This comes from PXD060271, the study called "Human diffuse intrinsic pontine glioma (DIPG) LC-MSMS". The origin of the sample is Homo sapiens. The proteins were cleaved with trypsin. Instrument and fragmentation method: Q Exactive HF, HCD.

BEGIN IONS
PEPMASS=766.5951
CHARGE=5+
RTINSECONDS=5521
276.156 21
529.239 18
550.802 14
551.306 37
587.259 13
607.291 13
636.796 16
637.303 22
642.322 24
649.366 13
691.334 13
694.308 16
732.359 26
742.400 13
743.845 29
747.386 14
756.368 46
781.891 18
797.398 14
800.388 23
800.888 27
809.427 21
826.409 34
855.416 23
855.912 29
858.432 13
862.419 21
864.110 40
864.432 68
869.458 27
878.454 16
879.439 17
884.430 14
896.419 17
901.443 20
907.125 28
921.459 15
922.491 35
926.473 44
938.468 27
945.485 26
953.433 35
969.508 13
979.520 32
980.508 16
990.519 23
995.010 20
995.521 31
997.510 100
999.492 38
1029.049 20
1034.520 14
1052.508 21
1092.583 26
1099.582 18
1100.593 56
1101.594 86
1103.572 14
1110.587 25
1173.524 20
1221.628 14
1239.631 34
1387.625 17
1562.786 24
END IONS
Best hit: DYIHINIGALELSANHNILQIVDVC(+71.04)HDVEKDEK
Conf.: very high
Mods: propionamide on C25; Formula: C167H266N46O55S; Theoretical neutral mass: 3827.9152 Da; Matched intensity: 56%
Marked peaks: 276.156 -> y2, 529.239 -> b4, 587.259 -> y9^2+, 636.796 -> y10^2+, 637.303 -> y10^2+ 13C, 642.322 -> b5, 694.308 -> y11^2+, 743.845 -> y12^2+, 747.386 -> y6, 756.368 -> b6, 797.398 -> y20^3+, 800.388 -> y13^2+, 800.888 -> y13^2+ 13C, 826.409 -> y21^3+, 855.416 -> y14-18^2+, 855.912 -> y14-17^2+, 862.419 -> y7, 864.110 -> y22^3+, 864.432 -> y14^2+, 869.458 -> b7, 907.125 -> y23^3+, 926.473 -> b8, 938.468 -> b17^2+, 995.010 -> b18^2+, 997.510 -> b9, 999.492 -> y8, 1034.520 -> y17^2+, 1092.583 -> b10-18, 1110.587 -> b10, 1173.524 -> y9, 1221.628 -> b11-18, 1239.631 -> b11, 1387.625 -> y11